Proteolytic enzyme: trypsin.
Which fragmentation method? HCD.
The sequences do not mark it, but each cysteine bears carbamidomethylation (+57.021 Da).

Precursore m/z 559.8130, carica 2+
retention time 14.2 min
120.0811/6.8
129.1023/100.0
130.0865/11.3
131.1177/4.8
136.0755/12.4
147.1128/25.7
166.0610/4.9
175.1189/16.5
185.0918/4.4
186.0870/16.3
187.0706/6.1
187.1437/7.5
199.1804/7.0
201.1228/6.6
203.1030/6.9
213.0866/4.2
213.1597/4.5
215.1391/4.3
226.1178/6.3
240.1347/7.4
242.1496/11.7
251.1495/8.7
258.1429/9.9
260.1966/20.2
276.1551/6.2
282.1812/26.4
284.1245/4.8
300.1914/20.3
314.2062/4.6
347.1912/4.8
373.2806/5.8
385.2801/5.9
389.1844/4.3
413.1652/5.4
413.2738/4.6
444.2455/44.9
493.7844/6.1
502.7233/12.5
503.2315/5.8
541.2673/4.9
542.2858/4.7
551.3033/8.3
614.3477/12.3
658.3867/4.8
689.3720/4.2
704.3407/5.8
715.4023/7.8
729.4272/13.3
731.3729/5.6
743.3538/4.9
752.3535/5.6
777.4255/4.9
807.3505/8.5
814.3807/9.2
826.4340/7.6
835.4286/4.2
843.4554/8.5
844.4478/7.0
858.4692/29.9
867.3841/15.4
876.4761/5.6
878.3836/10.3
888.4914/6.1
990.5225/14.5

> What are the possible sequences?
KFQTPELQK (0.99)

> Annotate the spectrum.
129.1023 = y1-H2O | 147.1128 = y1 | 990.5225 = y8 | 614.3477 = y5 | 130.0865 = y1-NH3 | 258.1429 = y2-NH3 | 843.4554 = y7 | 551.3033 = precursor-NH3++ | 715.4023 = y6 | 826.4340 = b7-H2O | 844.4478 = b7 | 120.0811 = imm. F | 731.3729 = b6

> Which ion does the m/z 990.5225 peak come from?
Ion: y8. m/z: 990.5225. Corresponds to the last 8 residues (FQTPELQK), charge 1+.

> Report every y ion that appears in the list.
y1, y5, y6, y7 and y8.

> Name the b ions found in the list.
b6 and b7.

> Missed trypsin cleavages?
The sequence shows 1: after K1.